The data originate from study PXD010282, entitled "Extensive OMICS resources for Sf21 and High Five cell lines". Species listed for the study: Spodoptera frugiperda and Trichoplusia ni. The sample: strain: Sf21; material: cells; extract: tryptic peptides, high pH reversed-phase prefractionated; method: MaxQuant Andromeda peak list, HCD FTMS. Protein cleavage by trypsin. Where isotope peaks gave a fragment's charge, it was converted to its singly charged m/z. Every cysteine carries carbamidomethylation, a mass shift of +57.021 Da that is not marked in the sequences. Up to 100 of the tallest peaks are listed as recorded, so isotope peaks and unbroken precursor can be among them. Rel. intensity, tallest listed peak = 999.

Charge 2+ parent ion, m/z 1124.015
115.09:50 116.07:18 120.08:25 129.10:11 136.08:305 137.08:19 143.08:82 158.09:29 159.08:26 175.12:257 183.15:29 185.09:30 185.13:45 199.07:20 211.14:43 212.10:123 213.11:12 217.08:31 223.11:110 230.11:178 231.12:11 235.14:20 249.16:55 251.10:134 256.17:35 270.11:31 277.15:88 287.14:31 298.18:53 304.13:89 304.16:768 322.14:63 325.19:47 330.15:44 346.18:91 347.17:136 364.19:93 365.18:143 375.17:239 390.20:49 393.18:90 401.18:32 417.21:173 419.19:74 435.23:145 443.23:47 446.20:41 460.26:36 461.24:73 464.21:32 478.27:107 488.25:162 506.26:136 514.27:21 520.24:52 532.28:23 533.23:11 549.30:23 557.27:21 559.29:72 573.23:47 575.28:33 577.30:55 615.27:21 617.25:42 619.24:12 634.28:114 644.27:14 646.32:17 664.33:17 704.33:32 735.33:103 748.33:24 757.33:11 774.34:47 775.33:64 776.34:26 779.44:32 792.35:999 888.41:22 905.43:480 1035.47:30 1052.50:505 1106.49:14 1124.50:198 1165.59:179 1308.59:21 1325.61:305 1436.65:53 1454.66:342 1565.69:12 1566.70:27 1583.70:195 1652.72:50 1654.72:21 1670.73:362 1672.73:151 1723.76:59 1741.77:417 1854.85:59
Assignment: AASYLASEECLFIGTNTDER - very high, 99%
Mods: only the fixed ones
Chemical formula: C95H147N25O36S
Monoisotopic mass: 2246.0161 Da
Bond coverage: 18 of 19
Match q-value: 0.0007
Observed mass: 2246.015 Da
Stretches of unproven order: none
Fragment ions:
- 792.35: y7
- 304.16: y2
- 1052.50: y9
- 905.43: y8
- 1741.77: y15
- 1670.73: y14
- 1454.66: y12
- 136.08: immonium Y
- 1325.61: y11
- 175.12: y1
- 375.17: b4-H2O
- 1583.70: y13
- 1165.59: y10
- 230.11: b3
- 488.25: b5-H2O
- 435.23: internal-ASYL
- 365.18: a4
- 506.26: b5
- 251.10: internal-SY
- 212.10: b3-H2O
- 634.28: y5
- 223.11: internal-SY-CO
- 478.27: a5
- 735.33: y6
- 364.19: internal-SYL
- 346.18: internal-SYL-H2O
- 393.18: b4
- 304.13: internal-ASY-H2O
- 277.15: internal-YL
- 143.08: b2
- 419.19: y3
- 559.29: b6-H2O
- 322.14: internal-ASY
- 1854.85: y16
- 1723.76: y15-H2O
- 577.30: b6
- 249.16: internal-YL-CO
- 1436.65: y12-H2O
- 520.24: y4
- 115.09: a2
- 1652.72: y14-H2O
- 774.34: y7-H2O
- 185.13: internal-LA
- 401.18: y3-H2O
- 217.08: internal-SE
- 287.14: y2-NH3
- 1035.47: y9-NH3
- 158.09: y1-NH3
- 159.08: internal-AS
- 120.08: immonium F
- 549.30: a6
- 888.41: y8-NH3
- 1308.59: y11-NH3
- 199.07: internal-SE-H2O
- 137.08: immonium Y iso1
- 646.32: b7-H2O
- 664.33: b7
- 213.11: b3-H2O iso1
- 1565.69: y13-H2O
- 231.12: b3 iso1